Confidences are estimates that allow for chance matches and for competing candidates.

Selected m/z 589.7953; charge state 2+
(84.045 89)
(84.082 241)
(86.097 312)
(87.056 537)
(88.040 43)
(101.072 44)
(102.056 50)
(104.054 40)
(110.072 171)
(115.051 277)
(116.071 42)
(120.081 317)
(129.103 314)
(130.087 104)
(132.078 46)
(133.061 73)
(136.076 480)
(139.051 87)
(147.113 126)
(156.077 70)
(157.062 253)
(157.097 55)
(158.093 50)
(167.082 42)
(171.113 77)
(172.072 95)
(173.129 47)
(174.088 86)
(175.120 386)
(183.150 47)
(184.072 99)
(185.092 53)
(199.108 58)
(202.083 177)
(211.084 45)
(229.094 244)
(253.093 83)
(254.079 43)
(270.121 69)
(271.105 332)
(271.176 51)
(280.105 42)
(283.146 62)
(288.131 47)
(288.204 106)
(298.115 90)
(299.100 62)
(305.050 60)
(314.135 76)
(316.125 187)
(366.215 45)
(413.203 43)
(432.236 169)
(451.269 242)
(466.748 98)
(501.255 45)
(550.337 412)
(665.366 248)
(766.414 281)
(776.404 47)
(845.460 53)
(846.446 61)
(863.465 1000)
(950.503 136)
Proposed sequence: GGNSPTDVYLR - very strong
Mods: none
Bond coverage: 9 of 10
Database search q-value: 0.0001
Taxon: Kuenenia stuttgartiensis
Precursor neutral mass: 1177.576 Da
Assigned peaks: {"y1": 175.120, "y2": 288.204, "y3": 451.269, "y4": 550.337, "y5": 665.366, "y6": 766.414, "y7": 863.465, "y7++": 432.236, "y8": 950.503, "b2": 115.051, "b3": 229.094, "b4": 316.125, "y1-NH3": 158.093, "y2-NH3": 271.176, "y7-H2O": 845.460, "y7-NH3": 846.446, "y8-H2O++": 466.748, "b3-H2O": 211.084, "b4-H2O": 298.115, "b4-NH3": 299.100, "a2": 87.056, "a4": 288.131, "SP-CO internal": 157.097, "SP-H2O internal": 167.082, "PT-CO internal": 171.113, "GN internal": 172.072, "NS-CO internal": 174.088, "NS-H2O internal": 184.072, "SP internal": 185.092, "PT internal": 199.108, "NS internal": 202.083, "PTD internal": 314.135, "PTDV internal": 413.203, "immonium L/I": 86.097, "immonium D": 88.040, "immonium Y": 136.076}

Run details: The study's record names Candidatus Kuenenia stuttgartensis and Candidatus Brocadia sapporoensis. Sample conditions: material: enrichment culture biomass. enzyme=trypsin. Instrument: Q Exactive (fragmentation by HCD).